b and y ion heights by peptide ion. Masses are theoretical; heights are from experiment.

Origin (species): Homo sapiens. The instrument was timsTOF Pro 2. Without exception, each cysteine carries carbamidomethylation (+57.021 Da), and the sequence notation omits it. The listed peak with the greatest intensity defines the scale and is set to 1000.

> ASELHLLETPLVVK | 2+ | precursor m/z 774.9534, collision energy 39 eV
1. m/z 246.181 intensité 986 "y2"
2. m/z 288.119 intensité 903 "b3"
3. m/z 458.334 intensité 1000 "y4"
4. m/z 538.262 intensité 833 "b5"
5. m/z 555.386 intensité 583 "y5"
6. m/z 651.346 intensité 986 "b6"
7. m/z 656.434 intensité 819 "y6"
8. m/z 764.430 intensité 542 "b7"
9. m/z 785.477 intensité 819 "y7"
10. m/z 893.473 intensité 264 "b8"
11. m/z 898.561 intensité 931 "y8"
12. m/z 994.520 intensité 611 "b9"
13. m/z 1011.645 intensité 875 "y9"
14. m/z 1091.573 intensité 528 "b10"
15. m/z 1148.704 intensité 611 "y10"
16. m/z 1204.657 intensité 250 "b11"
17. m/z 1303.726 intensité 472 "b12"

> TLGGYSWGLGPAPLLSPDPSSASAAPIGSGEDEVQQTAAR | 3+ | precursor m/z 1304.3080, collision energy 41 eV
1. m/z 246.156 intensité 449 "y2"
2. m/z 317.193 intensité 285 "y3"
3. m/z 579.277 intensité 361 "b6"
4. m/z 674.358 intensité 626 "y6"
5. m/z 765.357 intensité 367 "b7"
6. m/z 779.379 intensité 544 "y15^2"
7. m/z 814.897 intensité 392 "y16^2"
8. m/z 850.416 intensité 323 "y17^2"
9. m/z 902.469 intensité 291 "y8"
10. m/z 935.462 intensité 323 "b9"
11. m/z 1017.496 intensité 329 "y9"
12. m/z 1065.009 intensité 1000 "y22^2"
13. m/z 1160.573 intensité 335 "b12"
14. m/z 1171.049 intensité 443 "y24^2"
15. m/z 1214.565 intensité 240 "y25^2"
16. m/z 1271.107 intensité 329 "y26^2"
17. m/z 1290.592 intensité 316 "y12"
18. m/z 1347.614 intensité 190 "y13"
19. m/z 1370.710 intensité 335 "b14"
20. m/z 1376.175 intensité 234 "y28^2"
21. m/z 1460.698 intensité 468 "y14"
22. m/z 1483.794 intensité 57 "b15"
23. m/z 1488.731 intensité 563 "y31^2"
24. m/z 1557.750 intensité 247 "y15"
25. m/z 1570.826 intensité 234 "b16"
26. m/z 1628.787 intensité 266 "y16"

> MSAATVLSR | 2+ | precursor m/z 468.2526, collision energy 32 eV
1. m/z 219.080 intensité 571 "b2"
2. m/z 262.151 intensité 559 "y2"
3. m/z 375.235 intensité 480 "y3"
4. m/z 474.303 intensité 513 "y4"
5. m/z 575.351 intensité 416 "y5"
6. m/z 646.388 intensité 636 "y6"
7. m/z 717.425 intensité 474 "y7"
8. m/z 804.457 intensité 1000 "y8"

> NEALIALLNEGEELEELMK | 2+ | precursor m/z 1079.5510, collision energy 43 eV
1. m/z 278.153 intensité 1000 "y2"
2. m/z 315.130 intensité 736 "b3"
3. m/z 428.214 intensité 330 "b4"
4. m/z 520.280 intensité 500 "y4"
5. m/z 541.298 intensité 764 "b5"
6. m/z 612.335 intensité 906 "b6"
7. m/z 649.323 intensité 528 "y5"
8. m/z 725.419 intensité 387 "b7"
9. m/z 762.407 intensité 613 "y6"
10. m/z 838.503 intensité 302 "b8"
11. m/z 1077.513 intensité 623 "y9"
12. m/z 1267.653 intensité 453 "b12"
13. m/z 1320.599 intensité 453 "y11"
14. m/z 1433.683 intensité 547 "y12"

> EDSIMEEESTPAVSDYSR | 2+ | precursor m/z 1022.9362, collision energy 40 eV
1. m/z 332.109 intensité 791 "b3"
2. m/z 425.214 intensité 352 "y3"
3. m/z 445.193 intensité 762 "b4"
4. m/z 576.233 intensité 486 "b5"
5. m/z 627.273 intensité 914 "y5"
6. m/z 705.276 intensité 248 "b6"
7. m/z 726.342 intensité 467 "y6"
8. m/z 797.379 intensité 486 "y7"
9. m/z 834.319 intensité 638 "b7"
10. m/z 894.432 intensité 1000 "y8"
11. m/z 995.479 intensité 114 "y9"
12. m/z 1050.393 intensité 248 "b9"
13. m/z 1082.511 intensité 676 "y10"
14. m/z 1151.441 intensité 428 "b10"
15. m/z 1211.554 intensité 248 "y11"
16. m/z 1340.596 intensité 552 "y12"
17. m/z 1505.631 intensité 248 "b14"
18. m/z 1600.680 intensité 381 "y14"

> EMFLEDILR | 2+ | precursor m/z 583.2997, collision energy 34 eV
1. m/z 261.090 intensité 352 "b2"
2. m/z 288.203 intensité 242 "y2"
3. m/z 401.287 intensité 379 "y3"
4. m/z 408.159 intensité 91 "b3"
5. m/z 516.314 intensité 543 "y4"
6. m/z 645.357 intensité 1000 "y5"
7. m/z 758.441 intensité 265 "y6"
8. m/z 878.396 intensité 219 "b7"
9. m/z 905.509 intensité 776 "y7"
10. m/z 1036.550 intensité 375 "y8"

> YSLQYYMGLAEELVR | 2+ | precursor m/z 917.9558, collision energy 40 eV
1. m/z 492.245 intensité 149 "b4"
2. m/z 645.357 intensité 269 "y5"
3. m/z 655.309 intensité 358 "b5"
4. m/z 716.394 intensité 627 "y6"
5. m/z 829.478 intensité 507 "y7"
6. m/z 886.499 intensité 388 "y8"
7. m/z 949.412 intensité 776 "b7"
8. m/z 1017.540 intensité 955 "y9"
9. m/z 1180.603 intensité 299 "y10"
10. m/z 1343.666 intensité 1000 "y11"
11. m/z 1584.809 intensité 582 "y13"

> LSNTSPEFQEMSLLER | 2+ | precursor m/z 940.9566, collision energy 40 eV
1. m/z 417.246 intensité 764 "y3"
2. m/z 503.246 intensité 796 "b5"
3. m/z 530.330 intensité 1000 "y4"
4. m/z 600.299 intensité 376 "b6"
5. m/z 617.362 intensité 796 "y5"
6. m/z 729.341 intensité 387 "b7"
7. m/z 748.402 intensité 731 "y6"
8. m/z 876.410 intensité 828 "b8"
9. m/z 877.445 intensité 495 "y7"
10. m/z 1004.468 intensité 656 "b9"
11. m/z 1005.503 intensité 613 "y8"
12. m/z 1152.572 intensité 484 "y9"
13. m/z 1264.551 intensité 226 "b11"
14. m/z 1378.667 intensité 527 "y11"
15. m/z 1465.699 intensité 538 "y12"
16. m/z 1566.747 intensité 441 "y13"